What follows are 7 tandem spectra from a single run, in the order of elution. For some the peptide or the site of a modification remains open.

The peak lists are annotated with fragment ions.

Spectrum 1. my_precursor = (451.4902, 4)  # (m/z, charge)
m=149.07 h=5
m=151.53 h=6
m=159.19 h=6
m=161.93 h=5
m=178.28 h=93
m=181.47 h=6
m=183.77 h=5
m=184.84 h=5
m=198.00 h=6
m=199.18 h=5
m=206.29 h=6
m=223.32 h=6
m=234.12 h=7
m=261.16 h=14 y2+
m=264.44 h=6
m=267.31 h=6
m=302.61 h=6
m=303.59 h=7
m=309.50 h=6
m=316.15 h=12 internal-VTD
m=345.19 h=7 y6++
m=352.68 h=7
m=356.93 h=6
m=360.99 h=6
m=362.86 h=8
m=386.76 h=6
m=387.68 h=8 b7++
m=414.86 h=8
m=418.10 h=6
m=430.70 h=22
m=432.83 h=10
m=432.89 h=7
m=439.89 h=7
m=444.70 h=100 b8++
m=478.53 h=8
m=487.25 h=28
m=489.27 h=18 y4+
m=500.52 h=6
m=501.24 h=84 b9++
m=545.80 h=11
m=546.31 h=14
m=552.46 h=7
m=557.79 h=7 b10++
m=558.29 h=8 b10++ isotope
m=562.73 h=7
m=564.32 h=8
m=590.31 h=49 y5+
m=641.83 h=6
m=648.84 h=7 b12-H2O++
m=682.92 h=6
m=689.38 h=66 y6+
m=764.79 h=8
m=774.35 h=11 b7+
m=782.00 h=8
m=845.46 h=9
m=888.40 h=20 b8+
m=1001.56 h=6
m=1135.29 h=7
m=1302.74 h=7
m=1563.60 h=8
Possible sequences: {"HLHEEGANLIVTDINK": 0.90}
Species: Bacillus subtilis

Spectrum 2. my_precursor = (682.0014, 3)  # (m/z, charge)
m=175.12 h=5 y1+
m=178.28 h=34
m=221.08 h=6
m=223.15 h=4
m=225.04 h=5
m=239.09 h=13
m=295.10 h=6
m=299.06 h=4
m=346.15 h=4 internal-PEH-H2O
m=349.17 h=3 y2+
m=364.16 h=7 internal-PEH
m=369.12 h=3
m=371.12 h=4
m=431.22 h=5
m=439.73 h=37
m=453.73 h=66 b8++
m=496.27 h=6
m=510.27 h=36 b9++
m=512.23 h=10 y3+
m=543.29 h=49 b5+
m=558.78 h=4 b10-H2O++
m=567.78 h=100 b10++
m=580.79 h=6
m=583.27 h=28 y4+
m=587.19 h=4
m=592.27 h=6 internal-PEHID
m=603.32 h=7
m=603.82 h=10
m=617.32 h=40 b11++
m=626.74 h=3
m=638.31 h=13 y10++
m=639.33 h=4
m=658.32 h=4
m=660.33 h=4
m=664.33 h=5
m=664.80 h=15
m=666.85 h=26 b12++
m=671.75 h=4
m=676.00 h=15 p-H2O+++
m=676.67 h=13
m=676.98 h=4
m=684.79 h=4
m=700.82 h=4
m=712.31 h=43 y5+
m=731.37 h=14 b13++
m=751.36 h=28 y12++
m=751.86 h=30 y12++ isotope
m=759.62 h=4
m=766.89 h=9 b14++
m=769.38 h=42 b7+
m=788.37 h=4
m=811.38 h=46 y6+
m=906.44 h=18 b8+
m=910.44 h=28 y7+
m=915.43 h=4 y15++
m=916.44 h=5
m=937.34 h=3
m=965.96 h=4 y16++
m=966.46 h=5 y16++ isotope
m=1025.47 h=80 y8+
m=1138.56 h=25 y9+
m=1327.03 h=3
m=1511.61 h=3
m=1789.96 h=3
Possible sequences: {"LTGRDPEHIDVVEAYC[+71.0371]R": 0.90}
Species: Bacillus subtilis

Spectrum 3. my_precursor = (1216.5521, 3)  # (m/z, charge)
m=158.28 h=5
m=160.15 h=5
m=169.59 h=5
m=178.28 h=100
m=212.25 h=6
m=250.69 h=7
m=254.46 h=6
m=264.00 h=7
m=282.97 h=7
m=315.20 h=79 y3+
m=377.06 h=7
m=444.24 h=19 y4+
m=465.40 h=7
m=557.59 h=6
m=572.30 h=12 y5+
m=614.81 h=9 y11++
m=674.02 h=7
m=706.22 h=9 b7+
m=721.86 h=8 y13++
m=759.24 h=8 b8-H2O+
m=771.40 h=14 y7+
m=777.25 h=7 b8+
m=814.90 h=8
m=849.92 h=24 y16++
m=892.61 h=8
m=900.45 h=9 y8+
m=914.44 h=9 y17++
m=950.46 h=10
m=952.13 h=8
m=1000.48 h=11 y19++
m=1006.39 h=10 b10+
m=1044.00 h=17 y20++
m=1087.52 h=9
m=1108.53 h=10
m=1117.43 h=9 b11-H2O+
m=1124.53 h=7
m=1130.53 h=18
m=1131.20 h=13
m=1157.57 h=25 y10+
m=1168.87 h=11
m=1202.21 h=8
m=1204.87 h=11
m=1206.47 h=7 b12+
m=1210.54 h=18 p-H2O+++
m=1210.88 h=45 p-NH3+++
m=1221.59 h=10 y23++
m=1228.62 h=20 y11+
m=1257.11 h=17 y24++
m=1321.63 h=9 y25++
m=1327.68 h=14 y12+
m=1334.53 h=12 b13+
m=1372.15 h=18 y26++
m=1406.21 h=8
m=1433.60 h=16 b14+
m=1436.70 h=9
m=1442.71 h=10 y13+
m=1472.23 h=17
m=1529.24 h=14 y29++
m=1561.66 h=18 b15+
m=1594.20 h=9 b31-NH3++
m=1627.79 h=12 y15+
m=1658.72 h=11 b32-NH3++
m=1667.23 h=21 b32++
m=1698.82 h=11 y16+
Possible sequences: {"GSDESDDAKTEAQVQSTAEAGQDVAKEEQAQEPAK": 0.99}
Species: Bacillus subtilis

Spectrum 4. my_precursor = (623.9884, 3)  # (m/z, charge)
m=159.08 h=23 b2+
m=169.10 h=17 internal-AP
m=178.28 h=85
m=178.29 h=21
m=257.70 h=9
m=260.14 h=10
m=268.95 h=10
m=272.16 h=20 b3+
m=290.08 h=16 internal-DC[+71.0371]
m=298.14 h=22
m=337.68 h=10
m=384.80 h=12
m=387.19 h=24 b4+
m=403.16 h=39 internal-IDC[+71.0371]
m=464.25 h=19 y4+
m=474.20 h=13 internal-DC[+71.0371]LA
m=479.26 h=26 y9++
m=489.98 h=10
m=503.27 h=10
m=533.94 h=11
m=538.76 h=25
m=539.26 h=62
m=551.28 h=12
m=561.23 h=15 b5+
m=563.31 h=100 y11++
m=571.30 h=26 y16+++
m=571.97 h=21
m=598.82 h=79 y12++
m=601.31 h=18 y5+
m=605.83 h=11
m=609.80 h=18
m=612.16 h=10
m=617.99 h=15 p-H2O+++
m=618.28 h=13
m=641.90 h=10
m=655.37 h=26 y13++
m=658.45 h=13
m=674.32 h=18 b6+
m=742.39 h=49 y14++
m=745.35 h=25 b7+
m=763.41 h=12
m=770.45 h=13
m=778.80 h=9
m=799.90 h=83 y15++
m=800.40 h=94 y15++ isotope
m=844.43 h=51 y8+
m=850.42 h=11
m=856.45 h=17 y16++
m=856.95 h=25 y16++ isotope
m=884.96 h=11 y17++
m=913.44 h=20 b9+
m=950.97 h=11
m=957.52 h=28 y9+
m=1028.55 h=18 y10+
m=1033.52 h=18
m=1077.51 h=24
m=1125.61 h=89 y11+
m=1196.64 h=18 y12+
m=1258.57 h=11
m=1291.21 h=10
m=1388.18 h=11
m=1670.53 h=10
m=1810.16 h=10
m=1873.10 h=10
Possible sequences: {"TGIDC[+71.0371]LAPALGSVHGPYK": 0.90}
Species: Bacillus subtilis

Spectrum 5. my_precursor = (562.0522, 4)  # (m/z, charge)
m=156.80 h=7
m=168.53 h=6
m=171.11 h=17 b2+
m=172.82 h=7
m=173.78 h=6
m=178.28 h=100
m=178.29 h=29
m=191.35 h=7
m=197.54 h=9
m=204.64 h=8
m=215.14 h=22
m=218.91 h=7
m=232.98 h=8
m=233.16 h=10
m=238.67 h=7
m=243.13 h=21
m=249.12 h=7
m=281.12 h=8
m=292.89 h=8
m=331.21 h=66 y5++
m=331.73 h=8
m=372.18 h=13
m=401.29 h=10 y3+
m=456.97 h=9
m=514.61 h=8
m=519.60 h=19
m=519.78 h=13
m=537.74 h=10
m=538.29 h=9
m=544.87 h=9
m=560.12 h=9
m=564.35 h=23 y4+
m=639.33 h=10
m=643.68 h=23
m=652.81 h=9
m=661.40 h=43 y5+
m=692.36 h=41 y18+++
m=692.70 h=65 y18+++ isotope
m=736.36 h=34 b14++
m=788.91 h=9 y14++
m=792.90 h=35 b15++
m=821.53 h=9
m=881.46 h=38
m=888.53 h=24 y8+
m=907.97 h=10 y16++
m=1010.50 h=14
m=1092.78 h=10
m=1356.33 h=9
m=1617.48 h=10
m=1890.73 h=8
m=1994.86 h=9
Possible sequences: {"GLFITHGHEDHIGGIPYLLR": 0.90}
Species: Bacillus subtilis

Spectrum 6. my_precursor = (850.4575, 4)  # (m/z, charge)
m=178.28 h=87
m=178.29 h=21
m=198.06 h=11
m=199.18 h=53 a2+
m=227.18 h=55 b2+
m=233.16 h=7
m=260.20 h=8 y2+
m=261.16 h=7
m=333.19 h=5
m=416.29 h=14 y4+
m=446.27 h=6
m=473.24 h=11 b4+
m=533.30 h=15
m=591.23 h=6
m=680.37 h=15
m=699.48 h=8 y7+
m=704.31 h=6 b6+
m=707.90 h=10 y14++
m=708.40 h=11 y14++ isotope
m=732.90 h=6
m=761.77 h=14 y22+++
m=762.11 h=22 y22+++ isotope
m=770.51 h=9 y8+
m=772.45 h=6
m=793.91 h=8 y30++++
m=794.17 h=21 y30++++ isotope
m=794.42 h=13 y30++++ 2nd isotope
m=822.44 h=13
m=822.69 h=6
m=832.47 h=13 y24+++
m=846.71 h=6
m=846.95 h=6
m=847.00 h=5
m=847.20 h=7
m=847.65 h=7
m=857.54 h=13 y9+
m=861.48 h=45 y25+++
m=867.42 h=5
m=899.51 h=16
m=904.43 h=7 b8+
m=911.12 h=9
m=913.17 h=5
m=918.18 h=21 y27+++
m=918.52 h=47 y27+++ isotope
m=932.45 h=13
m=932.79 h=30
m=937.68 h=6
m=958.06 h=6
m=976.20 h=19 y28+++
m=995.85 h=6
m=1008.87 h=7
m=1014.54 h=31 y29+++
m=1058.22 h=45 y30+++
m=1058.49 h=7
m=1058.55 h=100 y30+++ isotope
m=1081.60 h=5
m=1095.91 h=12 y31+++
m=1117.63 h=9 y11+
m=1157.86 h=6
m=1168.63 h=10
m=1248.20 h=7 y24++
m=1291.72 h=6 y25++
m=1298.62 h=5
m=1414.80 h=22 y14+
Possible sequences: {"ILMDC[+71.0371]GISPDDRVGVLTKPSLEMSAAVLGVLK": 0.90}

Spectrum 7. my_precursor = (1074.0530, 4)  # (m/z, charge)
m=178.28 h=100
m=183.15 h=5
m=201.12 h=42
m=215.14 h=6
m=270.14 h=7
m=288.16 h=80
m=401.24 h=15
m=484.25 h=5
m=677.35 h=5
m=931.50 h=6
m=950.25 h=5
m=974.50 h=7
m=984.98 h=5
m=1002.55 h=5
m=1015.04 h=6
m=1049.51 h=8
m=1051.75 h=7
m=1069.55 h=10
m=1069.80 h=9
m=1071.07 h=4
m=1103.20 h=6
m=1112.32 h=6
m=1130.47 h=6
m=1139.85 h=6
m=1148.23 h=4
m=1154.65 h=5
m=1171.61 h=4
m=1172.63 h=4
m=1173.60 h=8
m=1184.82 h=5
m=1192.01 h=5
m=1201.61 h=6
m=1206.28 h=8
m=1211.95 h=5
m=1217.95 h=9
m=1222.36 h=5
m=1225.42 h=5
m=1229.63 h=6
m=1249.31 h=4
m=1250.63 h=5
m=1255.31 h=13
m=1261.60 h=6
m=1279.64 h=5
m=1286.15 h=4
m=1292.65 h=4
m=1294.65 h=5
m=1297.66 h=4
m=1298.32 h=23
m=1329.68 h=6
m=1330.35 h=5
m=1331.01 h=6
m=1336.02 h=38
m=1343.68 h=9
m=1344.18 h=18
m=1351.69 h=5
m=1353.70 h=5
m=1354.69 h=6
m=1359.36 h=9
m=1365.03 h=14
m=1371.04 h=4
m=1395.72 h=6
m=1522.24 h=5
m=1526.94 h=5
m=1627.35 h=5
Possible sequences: unknown

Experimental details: Material from Bacillus subtilis subsp. subtilis str. 168 was analysed. Sample conditions: strain: 168; material: cells, soluble proteome; treatment: in-cell crosslinking with DSSO; extract: crosslinked peptides enriched by cation exchange and size exclusion chromatography. Proteolysis: trypsin. Tandem mass spectra were obtained on Orbitrap Fusion Lumos.